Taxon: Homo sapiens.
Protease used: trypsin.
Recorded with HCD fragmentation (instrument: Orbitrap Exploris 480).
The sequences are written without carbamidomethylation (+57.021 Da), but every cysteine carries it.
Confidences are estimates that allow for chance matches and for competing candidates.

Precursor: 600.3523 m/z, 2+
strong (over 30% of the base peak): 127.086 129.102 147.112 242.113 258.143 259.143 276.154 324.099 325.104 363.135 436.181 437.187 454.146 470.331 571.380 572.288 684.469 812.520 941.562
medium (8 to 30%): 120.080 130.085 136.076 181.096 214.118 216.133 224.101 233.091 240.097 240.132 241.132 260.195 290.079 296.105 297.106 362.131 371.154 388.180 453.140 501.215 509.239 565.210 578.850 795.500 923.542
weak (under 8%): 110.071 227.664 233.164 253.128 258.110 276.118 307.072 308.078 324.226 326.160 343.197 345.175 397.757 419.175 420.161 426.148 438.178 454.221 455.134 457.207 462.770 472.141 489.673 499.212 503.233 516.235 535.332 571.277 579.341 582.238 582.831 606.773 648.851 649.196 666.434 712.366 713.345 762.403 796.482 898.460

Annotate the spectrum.
129.102  y1-H2O
130.085  y1-NH3
147.112  y1
241.132  b2-H2O
242.113  b2-NH3
259.143  b2
260.195  y2
324.226  internal-PLI
343.197  internal-QLT
371.154  b3-NH3
388.180  b3
397.757  y7-H2O++
462.770  y8-NH3++
470.331  y4
499.212  b4-NH3
516.235  b4
571.380  y5
684.469  y6
712.366  b6-H2O
713.345  b6-NH3
795.500  y7-NH3
812.520  y7
923.542  y8-H2O
941.562  y8

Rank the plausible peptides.
SK(+43.01)EQLTPLIK - fairly confident, 90%

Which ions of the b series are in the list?
b2, b3 and b4.

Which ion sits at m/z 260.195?
At m/z 260.195: y2, corresponding to the last 2 residues (IK), charge 1+.

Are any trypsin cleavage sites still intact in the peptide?
It has none.